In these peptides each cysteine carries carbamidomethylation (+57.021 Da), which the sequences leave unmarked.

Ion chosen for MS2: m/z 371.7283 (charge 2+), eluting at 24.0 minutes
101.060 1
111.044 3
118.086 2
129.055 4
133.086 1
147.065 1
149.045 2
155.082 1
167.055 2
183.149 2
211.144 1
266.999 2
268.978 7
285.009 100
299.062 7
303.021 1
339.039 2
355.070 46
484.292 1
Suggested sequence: GPFPIIV (probable)
Mods: none
Calculated mass: 741.4425 Da
Bonds covered: 2 of 6
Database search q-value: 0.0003
Protein: Beta-casein (CSN2, P02666)
Observed mass: 741.442 Da
Order not shown by the fragments: G1-P2, F3-I6
Interpreted peaks:
101.060 1 unassigned
111.044 3 unassigned
118.086 2 y1
129.055 4 unassigned
133.086 1 unassigned
147.065 1 unassigned
149.045 2 unassigned
155.082 1 b2
167.055 2 unassigned
183.149 2 unassigned
211.144 1 unassigned
266.999 2 unassigned
268.978 7 unassigned
285.009 100 unassigned
299.062 7 unassigned
303.021 1 unassigned
339.039 2 unassigned
355.070 46 unassigned
484.292 1 unassigned

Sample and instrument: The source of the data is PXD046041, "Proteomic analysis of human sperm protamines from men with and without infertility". Biological source: Homo sapiens. Sample details: material: sperm; extract: acid-extracted protamines, gel bands of protamine 1 and 2. Proteolytic enzyme: trypsin. Tandem mass spectra were obtained on Orbitrap Fusion Lumos.